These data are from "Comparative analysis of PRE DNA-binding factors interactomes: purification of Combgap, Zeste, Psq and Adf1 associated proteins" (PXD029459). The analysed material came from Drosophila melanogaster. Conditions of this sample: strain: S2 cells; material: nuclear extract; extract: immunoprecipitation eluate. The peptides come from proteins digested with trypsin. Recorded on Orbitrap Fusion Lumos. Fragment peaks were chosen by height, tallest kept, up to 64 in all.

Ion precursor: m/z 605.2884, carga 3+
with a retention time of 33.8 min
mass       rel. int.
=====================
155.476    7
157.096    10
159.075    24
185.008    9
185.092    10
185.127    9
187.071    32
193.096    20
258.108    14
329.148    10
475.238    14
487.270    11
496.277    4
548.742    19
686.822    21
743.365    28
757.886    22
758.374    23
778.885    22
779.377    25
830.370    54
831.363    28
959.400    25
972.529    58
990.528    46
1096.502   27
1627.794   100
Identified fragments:
ion	m/z
y3	475.238
y6	830.370
y8	1096.502
y8^2	548.742
y10^2	686.822
y11^2	743.365
y12^2	778.885
y13	1627.794
b2	187.071
b3	258.108
b4	329.148
a2	159.075
Sequence: DAAALYLHEPEEYHR, firm, 99%
Theoretical neutral mass: 1812.8431 Da
Bonds covered: 7 of 14
Source protein: Ubiquitin-conjugating enzyme E2 H (UbcE2H, Q7JW03)
Residues whose order the peaks leave open: D1-A2, Y6-L7, H8-E9, P10-E12, Y13-R15